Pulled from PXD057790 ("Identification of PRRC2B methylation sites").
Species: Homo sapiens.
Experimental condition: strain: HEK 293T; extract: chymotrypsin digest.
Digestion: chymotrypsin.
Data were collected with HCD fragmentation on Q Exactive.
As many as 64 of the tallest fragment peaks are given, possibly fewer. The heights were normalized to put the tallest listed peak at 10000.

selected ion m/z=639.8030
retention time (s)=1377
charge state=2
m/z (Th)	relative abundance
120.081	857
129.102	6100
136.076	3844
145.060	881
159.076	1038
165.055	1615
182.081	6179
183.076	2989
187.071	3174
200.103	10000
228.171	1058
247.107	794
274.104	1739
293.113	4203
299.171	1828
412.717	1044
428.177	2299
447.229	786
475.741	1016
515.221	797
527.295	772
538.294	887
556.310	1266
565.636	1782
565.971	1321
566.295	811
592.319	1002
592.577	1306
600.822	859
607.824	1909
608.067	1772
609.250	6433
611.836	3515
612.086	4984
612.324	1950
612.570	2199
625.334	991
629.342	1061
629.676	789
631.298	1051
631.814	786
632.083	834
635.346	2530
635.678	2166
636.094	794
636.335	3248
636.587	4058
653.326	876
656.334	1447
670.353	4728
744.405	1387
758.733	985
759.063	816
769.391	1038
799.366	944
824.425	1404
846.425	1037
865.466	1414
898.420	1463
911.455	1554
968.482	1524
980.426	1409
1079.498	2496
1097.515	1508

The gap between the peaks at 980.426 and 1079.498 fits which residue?
With a residue mass of 99.068, valine (V) matches the gap of 99.072.

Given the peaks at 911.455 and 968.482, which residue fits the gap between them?
The separation is 57.027, consistent with glycine (G) at residue mass 57.021.

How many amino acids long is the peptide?
It has 12 residues.

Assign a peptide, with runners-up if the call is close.
AQVKENPGSGEY, near certain, 99%

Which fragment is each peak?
{"136.08": "Imm-Y", "145.06": "int GS", "159.08": "int GE-CO", "182.08": "y1", "183.08": "b2-NH3", "187.07": "int GE", "200.10": "b2", "228.17": "int VK", "274.10": "int SGE", "293.11": "y2-H2O", "299.17": "b3", "412.72": "b8++", "428.18": "int PGSGE", "447.23": "b9-H2O++", "475.74": "b10-H2O++", "538.29": "b5-H2O", "556.31": "b5", "609.25": "y6", "653.33": "b6-NH3", "670.35": "b6", "824.43": "b8", "911.46": "b9", "968.48": "b10", "980.43": "y9", "1079.50": "y10", "1097.52": "b11"}

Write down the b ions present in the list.
b2, b3, b5, b6, b8, b9, b10 and b11.

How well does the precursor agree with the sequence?
Error in ppm: +2.1 (calculated m/z 639.8017).